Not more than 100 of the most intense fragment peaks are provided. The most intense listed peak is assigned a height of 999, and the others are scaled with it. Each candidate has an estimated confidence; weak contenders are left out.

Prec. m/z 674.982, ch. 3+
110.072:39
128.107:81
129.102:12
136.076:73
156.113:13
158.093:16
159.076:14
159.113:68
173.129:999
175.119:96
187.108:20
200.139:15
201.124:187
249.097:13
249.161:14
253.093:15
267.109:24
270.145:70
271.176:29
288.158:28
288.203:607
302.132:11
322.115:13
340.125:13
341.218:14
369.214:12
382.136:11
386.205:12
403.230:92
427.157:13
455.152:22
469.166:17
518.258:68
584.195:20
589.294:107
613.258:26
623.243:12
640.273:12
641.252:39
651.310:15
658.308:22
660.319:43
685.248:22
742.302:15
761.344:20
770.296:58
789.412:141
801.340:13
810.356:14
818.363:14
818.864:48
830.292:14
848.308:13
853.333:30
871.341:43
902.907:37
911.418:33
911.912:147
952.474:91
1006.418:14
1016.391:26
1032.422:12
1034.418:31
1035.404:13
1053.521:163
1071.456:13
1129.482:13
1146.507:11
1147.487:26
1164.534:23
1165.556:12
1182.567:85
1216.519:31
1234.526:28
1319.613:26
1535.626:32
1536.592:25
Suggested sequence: SISVN(deam)SDHETYLSADDLR (0.99)
PTMs: deamidation on N5
Chemical formula: C84H131N23O35
Intensity explained: 80%
From protein: Serine/threonine-protein phosphatase 2A 55 kDa regulatory subunit B delta isoform (PPP2R2D, Q66LE6)
Position in protein: 188-205
Taxon: Homo sapiens
Precursor neutral mass: 2021.924 Da
Interpreted peaks: 173.129 (a2); 288.203 (y2); 201.124 (b2); 1053.521 (y9); 911.912 (y16++); 789.412 (y7); 175.119 (y1); 403.230 (y3); 952.474 (y8); 1182.567 (y10); 136.076 (Imm-Y); 270.145 (b3-H2O); 518.258 (y4); 159.113 (int(SV-CO)); 818.864 (y14++); 660.319 (y11++); 110.072 (Imm-H); 902.907 (y16-H2O++); 1216.519 (b11-H2O); 271.176 (y2-NH3); 288.158 (b3); 1234.526 (b11); 1319.613 (y11); 267.109 (int(HE)); 455.152 (int(N(deam)SDH)); 658.308 (y6-H2O); 187.108 (int(SV)); 761.344 (y13++); 469.166 (int(SDHE)); 158.093 (y1-NH3); 651.310 (y11-H2O++); 253.093 (int(DH)); 159.076 (int(SA)); 810.356 (y14-NH3++); 249.097 (int(HE-H2O)); 340.125 (int(SDH)); 322.115 (int(SDH-H2O)); 1071.456 (b10); 369.214 (b4-H2O); 386.205 (y3-NH3); 382.136 (int(DHE))

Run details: Source species: Homo sapiens. Frag. method: HCD.